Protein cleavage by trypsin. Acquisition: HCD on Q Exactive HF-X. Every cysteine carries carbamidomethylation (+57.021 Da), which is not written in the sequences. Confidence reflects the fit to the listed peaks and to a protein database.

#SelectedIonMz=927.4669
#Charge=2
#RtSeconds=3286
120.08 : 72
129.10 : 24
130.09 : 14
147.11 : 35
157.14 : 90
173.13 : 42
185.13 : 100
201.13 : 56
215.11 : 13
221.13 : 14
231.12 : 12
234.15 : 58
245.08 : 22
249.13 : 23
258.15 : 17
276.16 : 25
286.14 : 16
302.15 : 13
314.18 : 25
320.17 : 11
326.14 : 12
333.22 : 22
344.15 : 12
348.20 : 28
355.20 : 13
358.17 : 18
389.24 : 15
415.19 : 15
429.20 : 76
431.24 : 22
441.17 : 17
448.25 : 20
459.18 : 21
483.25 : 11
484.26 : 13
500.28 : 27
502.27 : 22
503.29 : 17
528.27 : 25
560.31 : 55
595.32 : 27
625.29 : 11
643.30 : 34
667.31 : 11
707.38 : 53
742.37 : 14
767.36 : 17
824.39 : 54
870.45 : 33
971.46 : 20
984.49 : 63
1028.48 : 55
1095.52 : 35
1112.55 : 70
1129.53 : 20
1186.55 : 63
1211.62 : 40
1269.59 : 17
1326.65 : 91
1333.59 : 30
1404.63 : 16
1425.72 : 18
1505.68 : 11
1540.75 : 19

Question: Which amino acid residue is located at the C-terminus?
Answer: The residue is lysine (K).

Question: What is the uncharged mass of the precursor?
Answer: Result 1852.919 Da; calc: (m/z − 1.00728) × 2.

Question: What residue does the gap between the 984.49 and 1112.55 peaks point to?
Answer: The distance between the peaks is 128.06, which fits the residue mass of glutamine (Q), 128.06.

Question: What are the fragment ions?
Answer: 120.08 (imm(F)), 129.10 (y1-H2O), 130.09 (y1-NH3), 147.11 (y1), 157.14 (a2), 185.13 (b2), 215.11 (internal-DV), 245.08 (internal-ED), 258.15 (y2-H2O), 276.16 (y2), 314.18 (b3), 326.14 (internal-EDV-H2O), 344.15 (internal-EDV), 358.17 (internal-LED), 389.24 (y3), 429.20 (b4), 459.18 (internal-EDVD), 500.28 (a5), 503.29 (y4), 528.27 (b5), 560.31 (y5), 625.29 (b6-H2O), 643.30 (b6), 707.38 (y6), 742.37 (b7), 870.45 (y7), 984.49 (y8), 1095.52 (y9-NH3), 1112.55 (y9), 1129.53 (b10-H2O), 1211.62 (y10), 1326.65 (y11), 1425.72 (y12), 1540.75 (y13)

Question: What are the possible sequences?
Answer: ALEDVDVQNYFGNIEK (99%)
Likely co-fragmented peptide: SLFTAM[Oxidation]GTGFGGDFDVSK, 2+, precursor 926.94. Ions: 201.13 (b2), 234.15 (y2), 333.22 (y3), 348.20 (b3), 448.25 (y4), 595.32 (y5), 767.36 (y7), 824.39 (y8), 971.46 (y9), 1028.48 (y10), 1186.55 (y12), 1333.59 (y13), 1404.63 (y14), 1505.68 (y15)